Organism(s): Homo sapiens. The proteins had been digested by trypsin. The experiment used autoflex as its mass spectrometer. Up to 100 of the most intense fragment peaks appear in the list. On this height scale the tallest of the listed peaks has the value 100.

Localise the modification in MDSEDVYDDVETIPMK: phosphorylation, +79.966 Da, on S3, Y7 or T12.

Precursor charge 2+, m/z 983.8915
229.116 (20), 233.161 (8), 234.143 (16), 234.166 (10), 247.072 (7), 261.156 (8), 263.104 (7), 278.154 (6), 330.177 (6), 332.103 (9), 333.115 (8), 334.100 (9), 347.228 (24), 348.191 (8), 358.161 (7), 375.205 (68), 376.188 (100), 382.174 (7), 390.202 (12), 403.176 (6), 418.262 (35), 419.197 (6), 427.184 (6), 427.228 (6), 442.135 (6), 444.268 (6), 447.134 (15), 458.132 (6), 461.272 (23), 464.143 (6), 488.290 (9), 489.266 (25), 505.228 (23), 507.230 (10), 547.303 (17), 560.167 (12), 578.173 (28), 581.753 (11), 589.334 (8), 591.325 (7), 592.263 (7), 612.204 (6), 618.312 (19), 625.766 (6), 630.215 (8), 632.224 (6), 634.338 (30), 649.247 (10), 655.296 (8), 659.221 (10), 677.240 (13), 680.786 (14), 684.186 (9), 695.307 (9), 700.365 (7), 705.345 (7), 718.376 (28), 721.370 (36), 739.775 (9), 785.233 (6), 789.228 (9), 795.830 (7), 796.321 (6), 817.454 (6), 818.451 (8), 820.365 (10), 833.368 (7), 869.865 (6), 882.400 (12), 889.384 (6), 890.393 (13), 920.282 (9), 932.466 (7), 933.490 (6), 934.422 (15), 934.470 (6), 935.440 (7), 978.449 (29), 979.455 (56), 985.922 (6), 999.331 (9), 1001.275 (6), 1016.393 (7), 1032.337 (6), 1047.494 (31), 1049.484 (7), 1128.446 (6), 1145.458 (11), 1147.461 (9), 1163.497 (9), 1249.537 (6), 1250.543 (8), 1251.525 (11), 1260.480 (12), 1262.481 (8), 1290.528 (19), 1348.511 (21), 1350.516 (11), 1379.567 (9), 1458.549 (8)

Position of the modification: Y7. Written out: MDSEDVY[+79.9663]DDVETIPMK. Fits Y7, not S3: b5 at 578.173, b6 at 677.240 and y10 at 1290.528. The modification must be on Y7, not on T12, to fit y6 at 718.376, b7 at 920.282 and y9 at 1047.494.

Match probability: 99%
Explained peaks: [(247.072, "b2"), (278.154, "y2"), (334.100, "b3"), (375.205, "y3"), (447.134, "DSED internal"), (458.132, "DVY[+79.9663] internal"), (488.290, "y4"), (560.167, "b5-H2O"), (578.173, "b5"), (589.334, "y5"), (649.247, "a6"), (659.221, "b6-H2O"), (677.240, "b6"), (695.307, "y11(2+)"), (700.365, "y6-H2O"), (718.376, "y6"), (817.454, "y7"), (920.282, "b7"), (932.466, "y8"), (1047.494, "y9"), (1290.528, "y10")]